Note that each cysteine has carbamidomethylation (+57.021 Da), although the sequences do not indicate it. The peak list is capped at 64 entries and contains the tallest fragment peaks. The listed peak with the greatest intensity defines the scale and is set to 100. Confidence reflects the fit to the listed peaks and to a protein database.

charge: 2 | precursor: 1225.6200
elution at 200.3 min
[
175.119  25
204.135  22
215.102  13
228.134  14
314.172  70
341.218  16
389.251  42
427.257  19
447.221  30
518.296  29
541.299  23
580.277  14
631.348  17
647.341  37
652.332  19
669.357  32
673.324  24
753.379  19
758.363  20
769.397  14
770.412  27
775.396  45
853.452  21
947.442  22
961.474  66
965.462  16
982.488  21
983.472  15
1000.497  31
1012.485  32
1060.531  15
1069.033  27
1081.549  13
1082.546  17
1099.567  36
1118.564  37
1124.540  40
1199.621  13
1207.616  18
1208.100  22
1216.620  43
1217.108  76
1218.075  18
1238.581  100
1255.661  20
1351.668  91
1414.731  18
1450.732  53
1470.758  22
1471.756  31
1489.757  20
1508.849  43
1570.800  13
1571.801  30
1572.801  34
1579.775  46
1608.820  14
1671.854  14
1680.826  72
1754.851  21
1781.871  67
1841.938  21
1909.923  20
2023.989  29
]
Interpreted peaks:
| m/z | ion |
|---|---|
| 204.135 | y2 +GK |
| 389.251 | y4 +GK |
| 518.296 | y5 +E |
| 647.341 | y6 +E |
| 775.396 | y7 +Q |
| 961.474 | y8 +W |
| 1124.540 | y9 +Y |
| 1238.581 | y10 +N |
| 1351.668 | y11 +I |
| 1450.732 | y12 +V |
| 1579.775 | y13 +E |
| 1680.826 | y14 +T |
| 1781.871 | y15 +T |
| 1909.923 | y16 +Q |
| 2023.989 | y17 +N |
| 1012.485 | y17 2+ |
| 1069.033 | y18 2+ +L |
| 1118.564 | y19 2+ +V |
| 215.102 | b2 +VD |
| 314.172 | b3 +V |
| 427.257 | b4 +L |
| 541.299 | b5 +N |
| 669.357 | b6 +Q |
| 770.412 | b7 +T |
| 1000.497 | b9 +TE |
| 1099.567 | b10 +V |
| 1489.757 | b13 +INY |
| 758.363 | y7-NH3 |
| 1060.531 | y18-NH3 2+ |
| 652.332 | b6-NH3 |
| 753.379 | b7-NH3 |
| 853.452 | b8-H2O |
| 982.488 | b9-H2O |
| 983.472 | b9-NH3 |
| 1081.549 | b10-H2O |
| 1082.546 | b10-NH3 |
| 1471.756 | b13-H2O |
| 1216.620 | prec-H2O 2+ |
| 1217.108 | prec-NH3 2+ |
| 228.134 | internal LN |
Interpretation: VDVLNQTTEVINYWQEEGKGK (0.99)
Formula: C108H168N28O37
Intensity explained: 74%
Cleavages seen: 17 of 20
Precursor neutral mass: 2449.225 Da
Stretches of unproven order: V1-D2, G18-K19, G20-K21

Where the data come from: Experimental condition: organism: Synechococcus; treatment: cyanophage infection. The digestion used trypsin. Fragmentation was carried out by HCD, with Q Exactive as the instrument.